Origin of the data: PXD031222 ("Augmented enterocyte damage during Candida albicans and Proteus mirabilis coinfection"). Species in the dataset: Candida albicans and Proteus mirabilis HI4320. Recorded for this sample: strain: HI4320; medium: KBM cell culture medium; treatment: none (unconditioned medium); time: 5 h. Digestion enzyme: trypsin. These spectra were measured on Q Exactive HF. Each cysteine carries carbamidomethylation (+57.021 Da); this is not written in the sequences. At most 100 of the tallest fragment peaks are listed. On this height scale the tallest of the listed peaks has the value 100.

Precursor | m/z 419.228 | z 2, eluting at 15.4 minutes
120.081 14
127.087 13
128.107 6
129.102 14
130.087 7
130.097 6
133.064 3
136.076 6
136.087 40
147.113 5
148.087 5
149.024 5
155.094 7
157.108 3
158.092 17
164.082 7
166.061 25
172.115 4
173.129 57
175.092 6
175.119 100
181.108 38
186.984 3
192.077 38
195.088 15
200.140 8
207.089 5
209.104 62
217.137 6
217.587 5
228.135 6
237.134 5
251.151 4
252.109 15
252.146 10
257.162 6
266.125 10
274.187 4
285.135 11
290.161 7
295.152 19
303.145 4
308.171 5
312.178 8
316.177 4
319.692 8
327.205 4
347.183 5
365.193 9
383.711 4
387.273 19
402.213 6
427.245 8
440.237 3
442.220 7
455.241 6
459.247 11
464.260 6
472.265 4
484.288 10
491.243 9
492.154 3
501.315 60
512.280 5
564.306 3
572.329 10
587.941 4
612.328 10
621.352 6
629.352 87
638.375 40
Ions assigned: y1 at 175.119 | y5 at 629.352 | b2 at 209.104 | a2 at 181.108 | y2-NH3 at 295.152 | y1-NH3 at 158.092 | int. HG at 195.088 | immonium F at 120.081 | y3 at 459.247 | int. FH at 285.135 | y4 at 572.329 | y5-NH3 at 612.328 | b3 at 266.125 | y2 at 312.178 | y3-NH3 at 442.220 | int. HGLF at 455.241 | int. HGL at 308.171 | y6 2+ at 383.711 | y1-H2O at 157.108
Candidate: AHGLFHR
Confidence: 99%
PTMs: none | Bond coverage: 6 of 6 | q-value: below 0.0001 | Protein match: Membrane protein (PMI3700, B4EXQ0) | Taxon: Proteus mirabilis | Neutral mass: 836.441 Da